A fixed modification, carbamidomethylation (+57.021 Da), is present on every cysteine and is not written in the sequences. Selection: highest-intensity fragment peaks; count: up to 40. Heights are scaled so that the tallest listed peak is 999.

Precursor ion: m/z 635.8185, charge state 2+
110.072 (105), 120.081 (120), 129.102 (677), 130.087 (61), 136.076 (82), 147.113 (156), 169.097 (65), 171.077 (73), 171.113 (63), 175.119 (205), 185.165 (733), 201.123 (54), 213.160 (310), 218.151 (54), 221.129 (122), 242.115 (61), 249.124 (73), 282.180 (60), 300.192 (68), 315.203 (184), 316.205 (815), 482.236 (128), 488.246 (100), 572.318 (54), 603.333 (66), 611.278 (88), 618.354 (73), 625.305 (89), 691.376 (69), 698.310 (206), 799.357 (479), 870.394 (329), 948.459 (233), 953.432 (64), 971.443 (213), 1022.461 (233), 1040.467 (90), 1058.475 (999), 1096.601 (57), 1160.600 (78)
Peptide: VLSTATSEYSGR, 0.99
Mods: none | Elemental formula: C53H87N15O21 | Theoretical neutral mass: 1269.6201 Da | Mass error: +1.8 ppm | Explained intensity: 53% | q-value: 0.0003 | Protein: PsbP C-terminal domain-containing protein (LOC100842804, I1ITS3) | Residues: 205-216 | Neutral mass: 1269.622 Da | Order not shown by the fragments: V1-L2, Y9-G11
Identified fragments: {"175.119": "y1", "482.236": "y4", "611.278": "y5", "698.310": "y6", "799.357": "y7", "870.394": "y8", "971.443": "y9", "1058.475": "y10", "213.160": "b2", "300.192": "b3", "953.432": "y9-H2O", "1040.467": "y10-H2O", "282.180": "b3-H2O", "185.165": "a2", "201.123": "int LS", "136.076": "immonium Y"}

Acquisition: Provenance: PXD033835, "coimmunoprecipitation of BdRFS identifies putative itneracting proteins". The sample was taken from Brachypodium distachyon. Sample details: material: leaf; health: healthy; extract: co-immunoprecipitation eluate, in-gel trypsin digest. Proteolytic enzyme: trypsin. Mass spectrometer used: Q Exactive HF. Fragment peaks have been charge-reduced to 1+ wherever their charge could be determined.